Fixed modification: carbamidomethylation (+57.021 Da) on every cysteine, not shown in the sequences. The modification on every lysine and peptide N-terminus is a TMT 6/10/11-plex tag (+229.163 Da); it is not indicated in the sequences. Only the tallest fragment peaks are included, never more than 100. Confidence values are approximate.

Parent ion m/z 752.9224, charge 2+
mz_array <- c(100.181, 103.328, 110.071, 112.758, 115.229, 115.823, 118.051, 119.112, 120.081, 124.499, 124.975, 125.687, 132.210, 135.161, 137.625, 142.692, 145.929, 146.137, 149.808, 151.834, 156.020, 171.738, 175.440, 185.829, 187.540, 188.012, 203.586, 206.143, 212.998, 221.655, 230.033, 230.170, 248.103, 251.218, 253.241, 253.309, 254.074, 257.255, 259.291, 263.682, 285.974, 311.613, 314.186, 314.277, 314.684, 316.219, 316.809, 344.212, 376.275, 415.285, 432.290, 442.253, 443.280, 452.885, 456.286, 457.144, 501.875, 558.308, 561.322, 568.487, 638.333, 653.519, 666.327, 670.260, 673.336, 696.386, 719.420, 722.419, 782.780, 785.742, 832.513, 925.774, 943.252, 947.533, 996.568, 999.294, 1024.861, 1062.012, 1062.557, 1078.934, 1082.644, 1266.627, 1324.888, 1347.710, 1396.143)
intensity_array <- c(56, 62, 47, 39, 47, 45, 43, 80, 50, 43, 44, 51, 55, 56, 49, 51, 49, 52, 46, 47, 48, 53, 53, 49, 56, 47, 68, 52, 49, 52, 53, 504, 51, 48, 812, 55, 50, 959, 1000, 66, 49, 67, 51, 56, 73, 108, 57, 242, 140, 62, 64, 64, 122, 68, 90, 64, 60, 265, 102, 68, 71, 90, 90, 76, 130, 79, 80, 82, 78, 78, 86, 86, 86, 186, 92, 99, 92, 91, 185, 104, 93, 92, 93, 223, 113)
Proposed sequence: NVN[Deamidated]DLNTQK
P(correct): 99%
PTMs: deamidation on N3 | Chemical formula: C58[13C]8H111N15[15N]2O22 | Monoisotopic mass: 1503.8299 Da | Matched intensity: 22% | Stretches of unproven order: N6-Q8
Matched peaks: 230.170 [tag ion]; 558.308 [b3]; 344.212 [b1]; 947.533 [y6]; 1062.557 [y7]; 376.275 [y1]; 673.336 [b4]; 443.280 [b2]; 316.219 [a1]; 832.513 [y5]; 719.420 [y4]; 415.285 [a2]

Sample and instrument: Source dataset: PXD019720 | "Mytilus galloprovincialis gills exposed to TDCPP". Taxonomy: Mytilus galloprovincialis. The sample: run type: fraction series; material: gills; mixed conditions: control, solvent control (acetone) and TDCPP 10 µg/L at 7 and 28 days; extract: high pH reversed-phase peptide fraction; fraction: fraction 3. Enzyme: trypsin. The peptides were measured on LTQ Orbitrap Elite.